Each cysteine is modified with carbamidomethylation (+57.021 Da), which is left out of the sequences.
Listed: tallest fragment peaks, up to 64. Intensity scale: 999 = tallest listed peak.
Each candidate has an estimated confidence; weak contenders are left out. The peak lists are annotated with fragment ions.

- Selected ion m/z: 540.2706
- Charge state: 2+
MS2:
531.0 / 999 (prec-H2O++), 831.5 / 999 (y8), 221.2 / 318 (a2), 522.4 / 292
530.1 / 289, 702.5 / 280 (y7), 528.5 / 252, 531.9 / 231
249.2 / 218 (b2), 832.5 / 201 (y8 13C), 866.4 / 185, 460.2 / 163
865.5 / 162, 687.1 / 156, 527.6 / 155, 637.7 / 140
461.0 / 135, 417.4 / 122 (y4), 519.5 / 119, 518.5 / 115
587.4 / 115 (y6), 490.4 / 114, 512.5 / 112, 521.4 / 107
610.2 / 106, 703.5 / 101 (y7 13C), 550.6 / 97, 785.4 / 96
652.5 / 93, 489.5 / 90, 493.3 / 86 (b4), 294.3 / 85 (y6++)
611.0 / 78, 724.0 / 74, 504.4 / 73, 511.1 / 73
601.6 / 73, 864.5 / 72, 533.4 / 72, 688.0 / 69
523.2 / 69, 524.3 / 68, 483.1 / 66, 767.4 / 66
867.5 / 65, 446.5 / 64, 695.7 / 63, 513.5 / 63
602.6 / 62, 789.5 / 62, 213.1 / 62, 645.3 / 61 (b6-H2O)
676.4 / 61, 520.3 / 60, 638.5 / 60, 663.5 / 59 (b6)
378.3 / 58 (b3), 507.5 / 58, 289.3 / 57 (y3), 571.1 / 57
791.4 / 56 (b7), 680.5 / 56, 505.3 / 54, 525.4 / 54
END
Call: TFEDGLQAAK
P(correct): 0.99
Lower-ranked matches: -
PTMs: none
Bonds covered: 5 of 9
Observed mass: 1078.527 Da

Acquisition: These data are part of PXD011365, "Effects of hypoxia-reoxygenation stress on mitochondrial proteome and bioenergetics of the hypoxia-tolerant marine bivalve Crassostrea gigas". Taxonomy: Magallana gigas. Conditions of this sample: material: gill mitochondria; extract: phosphoprotein-enriched mitochondrial proteins. The proteins underwent trypsin digestion. The fragment scans are low resolution (about ±0.5 m/z).